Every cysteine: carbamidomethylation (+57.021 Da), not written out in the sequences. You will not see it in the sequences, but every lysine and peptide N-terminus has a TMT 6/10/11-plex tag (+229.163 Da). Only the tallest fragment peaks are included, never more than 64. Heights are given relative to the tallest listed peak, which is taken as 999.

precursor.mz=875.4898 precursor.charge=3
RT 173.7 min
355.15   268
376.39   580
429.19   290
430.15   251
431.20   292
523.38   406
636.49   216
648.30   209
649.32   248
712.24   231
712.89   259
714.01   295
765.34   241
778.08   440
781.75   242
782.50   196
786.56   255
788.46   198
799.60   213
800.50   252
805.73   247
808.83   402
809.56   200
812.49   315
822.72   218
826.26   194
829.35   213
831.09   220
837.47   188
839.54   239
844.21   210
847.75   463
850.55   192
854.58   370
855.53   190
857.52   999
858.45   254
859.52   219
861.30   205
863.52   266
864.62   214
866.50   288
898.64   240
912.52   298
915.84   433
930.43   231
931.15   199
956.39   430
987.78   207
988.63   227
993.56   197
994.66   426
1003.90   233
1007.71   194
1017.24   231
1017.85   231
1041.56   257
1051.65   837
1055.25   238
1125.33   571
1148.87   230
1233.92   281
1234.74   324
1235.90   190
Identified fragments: 376.39 y1 +K, 523.38 y2 +F, 636.49 y3 +I, 765.34 y4 +E, 912.52 y5 +F, 857.52 b6, 1051.65 b18++, 1125.33 b19++ +F, 839.54 b6-H2O, 812.49 b14-H2O++, 858.45 b6 isotope
Best candidate: LGDDNIDVVLSAISAFEIFK - 90%
Molecular formula: C115[13C]8H196N24[15N]2O36 | Calculated monoisotopic mass: 2623.4515 Da | Precursor error: -1.5 ppm | Cleavages seen: 6 of 19 | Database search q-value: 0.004 | Protein: HEAT repeat-containing protein 1 (HEATR1, Q9H583) | Observed mass: 2623.448 Da | Stretches of unproven order: L1-I6, D7-A15

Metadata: The biological source of the sample is Homo sapiens. Digestion: trypsin. Which instrument and fragmentation? Orbitrap Fusion Lumos and CID. MS2 resolution: low (0.5 m/z tolerance).